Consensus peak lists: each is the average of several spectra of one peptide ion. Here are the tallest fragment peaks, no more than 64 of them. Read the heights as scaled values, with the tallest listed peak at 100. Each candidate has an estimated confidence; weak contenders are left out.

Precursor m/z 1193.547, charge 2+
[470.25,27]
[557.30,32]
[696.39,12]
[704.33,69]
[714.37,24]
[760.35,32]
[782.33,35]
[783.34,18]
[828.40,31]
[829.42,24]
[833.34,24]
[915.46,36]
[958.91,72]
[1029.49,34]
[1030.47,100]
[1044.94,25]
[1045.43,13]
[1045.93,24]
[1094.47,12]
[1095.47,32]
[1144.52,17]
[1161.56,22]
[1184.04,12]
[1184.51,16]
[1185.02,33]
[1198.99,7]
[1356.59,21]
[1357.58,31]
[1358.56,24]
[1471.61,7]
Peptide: VVVGDPFNSDPDDPEVM[+15.9949]GPEVR [99%]
Modified residues: oxidation on M17
Monoisotopic mass: 2385.0795 Da
Bonds covered: 11 of 21
Residues whose order the peaks leave open: G4-D5, P6-F7, P11-D12, P14-V16, G18-R22
Peaks accounted for:
[470.25,27] <b5>
[557.30,32] <y5>
[696.39,12] <?>
[704.33,69] <y6>
[714.37,24] <b7>
[760.35,32] <?>
[782.33,35] <?>
[783.34,18] <?>
[828.40,31] <b8>
[829.42,24] <?>
[833.34,24] <?>
[915.46,36] <b9>
[958.91,72] <y17++>
[1029.49,34] <y9>
[1030.47,100] <b10>
[1044.94,25] <y19++>
[1045.43,13] <y19++ isotope>
[1045.93,24] <y19++ 2nd isotope>
[1094.47,12] <y20++>
[1095.47,32] <?>
[1144.52,17] <y10>
[1161.56,22] <?>
[1184.04,12] <?>
[1184.51,16] <prec-H2O++>
[1185.02,33] <prec-NH3++>
[1198.99,7] <?>
[1356.59,21] <y12>
[1357.58,31] <b13>
[1358.56,24] <b13 isotope>
[1471.61,7] <y13>

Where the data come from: The sample analysed here came from Zea mays. Method used for fragmentation: CID.